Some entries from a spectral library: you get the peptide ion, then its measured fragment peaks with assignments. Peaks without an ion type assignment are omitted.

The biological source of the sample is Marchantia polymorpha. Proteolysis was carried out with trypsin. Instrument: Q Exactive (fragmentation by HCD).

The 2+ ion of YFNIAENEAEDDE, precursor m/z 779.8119
102.056	41	E immonium
120.081	19	F immonium
130.051	29	y1-H2O
136.076	41	Y immonium
148.061	100	y1
173.092	13	internal AE-CO
200.140	15	internal NI-CO
201.088	22	internal AE
203.068	17	internal DD-CO
226.083	7	internal EN-H2O
228.136	7	internal NI
231.062	34	internal DD
244.093	27	internal EN
245.078	24	y2-H2O
262.120	19	internal FN
263.088	69	y2
283.146	34	a2
299.173	11	internal NIA
311.141	29	b2
315.130	17	internal AEN
360.105	18	y3-H2O
378.116	23	y3
425.183	62	b3
431.142	15	internal AEDD
444.175	16	internal AENE
445.160	9	internal EAED
507.158	13	y4
510.271	14	a4
538.265	16	b4
560.183	13	y5-H2O
578.195	16	y5
609.302	13	b5
738.345	13	b6
981.437	8	b8
Estimated confidence: high, 99%

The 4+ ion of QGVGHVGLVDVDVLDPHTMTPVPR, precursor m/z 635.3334
101.071	13	a1
110.072	34	H immonium
175.120	15	y1
187.108	63	internal VD-CO
215.103	67	internal VD
235.120	95	internal PH
267.150	23	b3-H2O
272.174	16	y2
309.163	21	b7-H2O(2+)
328.189	19	internal LVD
330.130	31	internal DVD
365.705	11	b8-H2O(2+)
429.198	16	internal VDVD
460.743	25	y8-H2O(2+)
461.233	21	b5-H2O
462.210	15	b5-NH3
468.295	24	y4
469.748	31	y8(2+)
472.756	29	b10-H2O(2+)
473.251	11	b10-NH3(2+)
509.271	65	y9-H2O(2+)
518.276	100	y9(2+)
569.344	17	y5
579.798	26	b12-H2O(2+)
588.805	13	b12(2+)
618.299	36	b7-NH3
632.330	13	y11(2+)
682.365	15	y6-H2O
700.379	23	y6
731.385	43	b8-NH3
739.377	17	y13(2+)
739.879	25	y13(2+)+i
748.421	12	b8
801.436	59	y7
945.485	34	b10-NH3
1035.552	34	y9
1159.583	12	b12-NH3
Estimated confidence: high, 99%

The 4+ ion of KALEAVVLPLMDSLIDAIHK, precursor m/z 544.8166
110.072	30	H immonium
129.103	15	y1-H2O
130.087	4	y1-NH3
147.113	9	y1
183.149	100	internal LP-CO
185.129	6	internal AL
185.166	9	internal VL-CO
200.140	5	b2
211.144	77	internal LP
213.160	6	internal VL
266.161	22	y2-H2O
284.172	36	y2
300.155	5	internal EAV
313.224	7	b3
314.172	8	internal ALE
342.187	9	internal PLM
348.707	5	y6(2+)
385.208	8	internal ALEA
397.254	8	y3
399.224	4	internal EAVV
413.241	9	internal LEAV
442.268	7	b4
451.580	12	y12(3+)
457.212	22	internal PLMD
468.295	17	y4
495.294	6	b5-H2O
513.306	28	b5
571.799	10	y10(2+)
583.322	37	y5
594.362	5	b6-H2O
612.373	74	b6
628.339	5	y11(2+)
628.835	5	y11(2+)+i
657.325	7	internal PLMDSL
667.862	6	y12-H2O(2+)
676.867	57	y12(2+)
683.442	9	a7
693.423	7	b7-H2O
696.401	23	y6
711.441	97	b7
733.411	13	y13(2+)
809.485	8	y7
824.526	11	b8
896.521	18	y8
1011.550	27	y9
1142.592	37	y10
Estimated confidence: high, 99%

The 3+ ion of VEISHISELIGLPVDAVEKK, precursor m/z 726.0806
102.055	10	E immonium
110.072	9	H immonium
129.102	34	y1-H2O
130.086	8	y1-NH3
147.113	12	y1
201.124	12	a2
229.118	15	b2
275.208	12	y2
286.141	8	internal VDA
312.155	10	internal PVD
383.192	14	internal PVDA
443.257	76	y8(2+)
482.260	10	internal PVDAV
504.773	11	b9(2+)
574.358	7	y5
611.303	11	internal PVDAVE
679.375	14	b6
689.386	19	y6
788.444	7	y7
877.438	10	b8-H2O
885.506	100	y8
895.457	24	b8
1008.538	34	b9
1055.608	19	y10
1121.609	7	b10
1178.647	35	b11
Estimated confidence: high, 99%

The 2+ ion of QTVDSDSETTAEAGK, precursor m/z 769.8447
147.114	16	y1
203.067	25	internal DS
204.135	46	y2
212.104	40	b2-H2O
213.089	19	b2-NH3
230.114	88	b2
275.175	34	y3
311.174	32	b3-H2O
404.214	33	y4
426.199	23	b4-H2O
576.306	20	y6
677.356	27	y7
760.840	100	parent-H2O(2+)
806.404	20	y8
893.417	35	y9
1008.431	26	y10
1095.479	44	y11
1210.509	29	y12
1309.555	37	y13
Estimated confidence: high, 99%